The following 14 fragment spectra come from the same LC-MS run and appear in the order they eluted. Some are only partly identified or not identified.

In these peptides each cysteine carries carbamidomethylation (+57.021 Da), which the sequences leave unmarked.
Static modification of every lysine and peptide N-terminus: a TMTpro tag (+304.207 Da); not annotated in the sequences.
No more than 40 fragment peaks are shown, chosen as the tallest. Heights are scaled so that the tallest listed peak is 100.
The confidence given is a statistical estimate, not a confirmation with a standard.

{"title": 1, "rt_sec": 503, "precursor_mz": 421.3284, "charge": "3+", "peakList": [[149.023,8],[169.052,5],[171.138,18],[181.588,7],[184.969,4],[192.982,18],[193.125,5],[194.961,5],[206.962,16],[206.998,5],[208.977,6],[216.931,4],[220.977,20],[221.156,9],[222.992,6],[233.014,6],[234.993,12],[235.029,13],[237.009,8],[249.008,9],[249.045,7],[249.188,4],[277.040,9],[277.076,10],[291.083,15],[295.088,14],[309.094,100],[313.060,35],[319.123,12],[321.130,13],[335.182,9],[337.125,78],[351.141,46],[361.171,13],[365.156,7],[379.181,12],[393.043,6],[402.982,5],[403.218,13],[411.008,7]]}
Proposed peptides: unidentified
Precursor neutral mass: 1260.963 Da

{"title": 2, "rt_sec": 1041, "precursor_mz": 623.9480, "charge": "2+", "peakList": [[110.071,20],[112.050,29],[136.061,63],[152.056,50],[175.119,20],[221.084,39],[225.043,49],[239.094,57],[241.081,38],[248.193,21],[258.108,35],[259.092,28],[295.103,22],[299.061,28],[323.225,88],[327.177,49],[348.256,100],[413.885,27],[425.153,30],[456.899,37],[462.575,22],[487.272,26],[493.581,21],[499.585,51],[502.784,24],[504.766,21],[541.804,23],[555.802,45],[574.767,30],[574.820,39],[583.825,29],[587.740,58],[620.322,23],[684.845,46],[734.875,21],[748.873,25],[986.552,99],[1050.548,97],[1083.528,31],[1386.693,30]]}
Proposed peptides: no reliable match
Precursor neutral mass: 1245.881 Da

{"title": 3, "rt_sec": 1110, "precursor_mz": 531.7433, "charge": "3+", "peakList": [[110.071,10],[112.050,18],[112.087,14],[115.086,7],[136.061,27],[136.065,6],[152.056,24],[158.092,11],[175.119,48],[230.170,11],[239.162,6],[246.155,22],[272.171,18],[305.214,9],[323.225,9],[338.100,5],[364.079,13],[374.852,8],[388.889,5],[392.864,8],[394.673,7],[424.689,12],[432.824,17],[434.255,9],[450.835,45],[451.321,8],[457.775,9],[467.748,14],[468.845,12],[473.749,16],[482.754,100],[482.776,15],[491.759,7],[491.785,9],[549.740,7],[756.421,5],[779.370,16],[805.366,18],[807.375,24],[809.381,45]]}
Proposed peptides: no confident match
Precursor neutral mass: 1592.208 Da

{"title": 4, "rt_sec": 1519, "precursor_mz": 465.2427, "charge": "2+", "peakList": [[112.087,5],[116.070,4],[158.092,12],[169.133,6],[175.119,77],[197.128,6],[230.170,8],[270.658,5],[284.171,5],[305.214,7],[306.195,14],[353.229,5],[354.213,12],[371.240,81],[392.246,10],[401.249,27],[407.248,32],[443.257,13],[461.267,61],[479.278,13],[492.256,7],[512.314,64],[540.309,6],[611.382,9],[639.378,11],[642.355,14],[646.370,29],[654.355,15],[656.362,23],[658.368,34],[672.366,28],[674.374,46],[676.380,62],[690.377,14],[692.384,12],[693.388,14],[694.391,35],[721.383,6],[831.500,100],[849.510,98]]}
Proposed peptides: unidentified
Precursor neutral mass: 928.471 Da

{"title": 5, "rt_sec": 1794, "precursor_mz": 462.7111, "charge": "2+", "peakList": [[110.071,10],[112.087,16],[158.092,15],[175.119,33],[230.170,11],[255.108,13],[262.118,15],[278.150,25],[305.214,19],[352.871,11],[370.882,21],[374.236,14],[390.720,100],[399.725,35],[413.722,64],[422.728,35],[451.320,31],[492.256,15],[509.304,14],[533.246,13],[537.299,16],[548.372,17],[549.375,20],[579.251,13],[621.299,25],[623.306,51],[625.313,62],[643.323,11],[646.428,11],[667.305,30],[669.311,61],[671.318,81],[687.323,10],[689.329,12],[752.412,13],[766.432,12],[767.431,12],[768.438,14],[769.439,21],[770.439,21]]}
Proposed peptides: unassigned
Precursor neutral mass: 923.408 Da

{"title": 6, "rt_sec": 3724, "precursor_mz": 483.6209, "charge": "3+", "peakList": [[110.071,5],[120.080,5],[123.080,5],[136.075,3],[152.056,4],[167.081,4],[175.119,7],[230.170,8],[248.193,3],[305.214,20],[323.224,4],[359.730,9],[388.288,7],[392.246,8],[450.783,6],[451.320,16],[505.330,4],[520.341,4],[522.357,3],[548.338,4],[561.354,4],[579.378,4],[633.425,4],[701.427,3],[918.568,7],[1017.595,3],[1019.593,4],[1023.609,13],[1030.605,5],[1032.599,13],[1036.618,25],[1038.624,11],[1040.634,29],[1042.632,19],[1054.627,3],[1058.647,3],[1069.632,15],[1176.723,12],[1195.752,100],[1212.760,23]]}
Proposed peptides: unidentified
Precursor neutral mass: 1447.841 Da

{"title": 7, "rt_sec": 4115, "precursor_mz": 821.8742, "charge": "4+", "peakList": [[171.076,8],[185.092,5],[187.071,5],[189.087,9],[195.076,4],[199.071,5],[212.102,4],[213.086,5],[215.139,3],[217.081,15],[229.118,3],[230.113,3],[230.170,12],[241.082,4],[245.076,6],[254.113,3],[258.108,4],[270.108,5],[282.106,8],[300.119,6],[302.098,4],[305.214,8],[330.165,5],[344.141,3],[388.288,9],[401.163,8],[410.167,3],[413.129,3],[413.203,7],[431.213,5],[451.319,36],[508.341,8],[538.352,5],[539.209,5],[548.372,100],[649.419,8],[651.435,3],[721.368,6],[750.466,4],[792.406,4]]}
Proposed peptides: unknown
Precursor neutral mass: 3283.468 Da

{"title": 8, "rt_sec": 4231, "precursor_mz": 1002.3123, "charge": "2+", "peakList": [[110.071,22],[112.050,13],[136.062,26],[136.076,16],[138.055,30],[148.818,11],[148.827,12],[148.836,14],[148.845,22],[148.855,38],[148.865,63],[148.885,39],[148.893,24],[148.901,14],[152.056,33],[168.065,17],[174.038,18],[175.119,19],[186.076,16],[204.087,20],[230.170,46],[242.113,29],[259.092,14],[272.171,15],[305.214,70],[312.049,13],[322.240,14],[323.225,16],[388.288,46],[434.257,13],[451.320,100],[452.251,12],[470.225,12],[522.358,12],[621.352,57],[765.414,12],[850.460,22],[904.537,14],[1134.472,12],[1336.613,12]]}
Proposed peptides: not identified
Precursor neutral mass: 2002.610 Da

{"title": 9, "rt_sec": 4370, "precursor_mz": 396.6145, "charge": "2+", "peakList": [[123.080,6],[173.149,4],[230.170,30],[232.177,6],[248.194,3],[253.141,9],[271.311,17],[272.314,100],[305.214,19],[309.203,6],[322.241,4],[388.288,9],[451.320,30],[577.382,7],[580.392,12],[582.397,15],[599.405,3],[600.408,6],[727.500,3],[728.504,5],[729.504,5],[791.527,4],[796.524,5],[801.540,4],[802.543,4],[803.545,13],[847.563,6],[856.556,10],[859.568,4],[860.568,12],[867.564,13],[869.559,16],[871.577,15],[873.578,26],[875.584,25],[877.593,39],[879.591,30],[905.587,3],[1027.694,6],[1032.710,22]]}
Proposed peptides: no peptide assigned
Precursor neutral mass: 791.214 Da

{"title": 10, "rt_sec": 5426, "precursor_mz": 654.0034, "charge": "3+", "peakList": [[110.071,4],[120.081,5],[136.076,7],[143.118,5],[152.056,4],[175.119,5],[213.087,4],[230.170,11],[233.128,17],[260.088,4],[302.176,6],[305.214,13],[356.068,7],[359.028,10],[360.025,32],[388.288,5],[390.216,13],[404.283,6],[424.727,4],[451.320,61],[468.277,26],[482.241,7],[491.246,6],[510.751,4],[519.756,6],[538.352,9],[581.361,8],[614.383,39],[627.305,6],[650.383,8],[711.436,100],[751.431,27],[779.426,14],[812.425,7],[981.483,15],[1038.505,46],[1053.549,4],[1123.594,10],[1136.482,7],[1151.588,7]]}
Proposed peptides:
1. YLS[+79.9663]ESDGIPYK	0.98
PTMs: phosphorylation on S3; Elemental formula: C74[13C]14H137N14[15N]4O29P; Error: -0.2 ppm; Cleavages seen: 6 of 10; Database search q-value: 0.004; Organism: Mus musculus; Precursor neutral mass: 1958.988 Da
Annotation:
136.076: Imm-Y
260.088: int(SDG)
305.214: tag ion
451.320: y1
468.277: b1
581.361: b2
614.383: y2
650.383: b3-H3PO4
711.436: y3
779.426: b4-H3PO4
981.483: b6-H3PO4
1038.505: b7-H3PO4
1136.482: b7
1151.588: b8-H3PO4

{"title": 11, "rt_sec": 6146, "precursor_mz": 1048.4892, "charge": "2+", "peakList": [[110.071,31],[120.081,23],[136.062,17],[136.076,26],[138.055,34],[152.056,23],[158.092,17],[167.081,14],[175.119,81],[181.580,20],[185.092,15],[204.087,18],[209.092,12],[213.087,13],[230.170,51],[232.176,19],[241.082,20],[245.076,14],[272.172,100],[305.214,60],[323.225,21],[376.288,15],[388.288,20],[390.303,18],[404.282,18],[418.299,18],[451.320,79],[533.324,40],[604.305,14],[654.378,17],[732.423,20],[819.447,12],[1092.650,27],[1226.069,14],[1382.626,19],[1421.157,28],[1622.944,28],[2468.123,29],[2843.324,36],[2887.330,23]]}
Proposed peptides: unassigned
Precursor neutral mass: 2094.964 Da

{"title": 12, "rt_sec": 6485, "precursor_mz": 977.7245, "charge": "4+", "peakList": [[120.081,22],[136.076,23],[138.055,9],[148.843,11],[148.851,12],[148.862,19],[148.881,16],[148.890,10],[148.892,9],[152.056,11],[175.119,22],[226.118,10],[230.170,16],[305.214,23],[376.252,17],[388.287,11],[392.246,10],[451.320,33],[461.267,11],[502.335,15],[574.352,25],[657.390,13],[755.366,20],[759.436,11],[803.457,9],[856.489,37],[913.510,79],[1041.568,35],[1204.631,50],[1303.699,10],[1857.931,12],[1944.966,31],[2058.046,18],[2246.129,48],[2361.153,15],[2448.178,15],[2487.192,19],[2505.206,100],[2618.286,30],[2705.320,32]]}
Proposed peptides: unidentified
Precursor neutral mass: 3906.869 Da

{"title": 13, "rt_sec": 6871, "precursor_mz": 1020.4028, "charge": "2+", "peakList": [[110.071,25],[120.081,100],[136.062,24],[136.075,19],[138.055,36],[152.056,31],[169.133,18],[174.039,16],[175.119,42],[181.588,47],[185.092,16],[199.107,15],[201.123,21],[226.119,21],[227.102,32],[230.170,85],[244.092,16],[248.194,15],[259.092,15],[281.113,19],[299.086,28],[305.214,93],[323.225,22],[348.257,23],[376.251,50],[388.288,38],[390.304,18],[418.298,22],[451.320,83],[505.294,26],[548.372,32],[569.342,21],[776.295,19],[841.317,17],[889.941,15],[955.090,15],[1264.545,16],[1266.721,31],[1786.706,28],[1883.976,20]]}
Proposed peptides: unknown
Precursor neutral mass: 2038.791 Da

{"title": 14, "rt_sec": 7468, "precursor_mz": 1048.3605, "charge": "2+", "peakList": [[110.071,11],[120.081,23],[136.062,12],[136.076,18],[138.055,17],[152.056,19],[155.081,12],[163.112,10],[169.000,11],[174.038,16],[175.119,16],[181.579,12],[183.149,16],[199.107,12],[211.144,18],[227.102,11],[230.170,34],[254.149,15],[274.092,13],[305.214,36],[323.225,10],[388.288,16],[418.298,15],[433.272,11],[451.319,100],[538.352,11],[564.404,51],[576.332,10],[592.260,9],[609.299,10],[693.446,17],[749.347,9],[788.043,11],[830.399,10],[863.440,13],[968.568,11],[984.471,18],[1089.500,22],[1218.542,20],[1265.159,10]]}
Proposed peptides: no peptide assigned
Precursor neutral mass: 2094.706 Da

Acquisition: organism=Mus musculus. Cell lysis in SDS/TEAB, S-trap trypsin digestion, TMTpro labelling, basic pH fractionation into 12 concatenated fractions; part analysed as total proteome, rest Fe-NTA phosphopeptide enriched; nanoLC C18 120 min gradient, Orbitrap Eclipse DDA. Recorded for this sample: material: chondrocytes; extract: phosphopeptide enriched (Fe-NTA); fraction: 09. Digestion enzyme: trypsin.